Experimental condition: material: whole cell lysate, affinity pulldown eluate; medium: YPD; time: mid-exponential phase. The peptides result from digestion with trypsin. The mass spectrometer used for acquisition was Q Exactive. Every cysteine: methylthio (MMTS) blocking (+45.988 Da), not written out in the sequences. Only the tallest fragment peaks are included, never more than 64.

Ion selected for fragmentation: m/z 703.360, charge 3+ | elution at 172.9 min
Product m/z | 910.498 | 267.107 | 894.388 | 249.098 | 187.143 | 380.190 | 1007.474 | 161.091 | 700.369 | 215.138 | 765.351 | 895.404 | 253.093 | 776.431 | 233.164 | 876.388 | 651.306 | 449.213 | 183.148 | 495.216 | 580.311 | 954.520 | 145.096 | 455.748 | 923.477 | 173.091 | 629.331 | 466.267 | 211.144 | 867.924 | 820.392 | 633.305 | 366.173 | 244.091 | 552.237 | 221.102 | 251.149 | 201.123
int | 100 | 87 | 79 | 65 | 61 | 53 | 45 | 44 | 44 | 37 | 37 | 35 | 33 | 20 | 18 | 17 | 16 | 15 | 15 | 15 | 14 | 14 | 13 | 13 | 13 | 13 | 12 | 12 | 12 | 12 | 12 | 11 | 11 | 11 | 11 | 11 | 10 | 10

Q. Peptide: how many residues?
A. The peptide has 19 residues.

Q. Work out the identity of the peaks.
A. 267.107 is b2+ | 894.388 is b8+ | 249.098 is b2-H2O+ | 187.143 is int(TI-CO) | 380.190 is b3+ | 1007.474 is b9+ | 161.091 is y2+ | 215.138 is int(TI) | 765.351 is b7+ | 253.093 is int(HD) | 651.306 is b6+ | 495.216 is b4+ | 954.520 is y9+ | 145.096 is int(TA-CO) | 173.091 is int(TA) | 366.173 is int(HIN(deam)) | 244.091 is int(NE) | 552.237 is b5+ | 251.149 is int(HI)

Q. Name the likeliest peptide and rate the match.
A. EHIN(deam)GVNELFTILHDLTAA (confident)

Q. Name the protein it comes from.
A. Trehalose synthase complex regulatory subunit TPS3 (TPS3, P38426), residues 1036 to 1054.

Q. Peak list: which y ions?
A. y2 and y9.

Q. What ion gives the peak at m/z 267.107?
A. What appears at m/z 267.107 is b2+, namely the first 2 residues (EH), charge 1+.

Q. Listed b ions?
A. b2, b3, b4, b5, b6, b7, b8 and b9.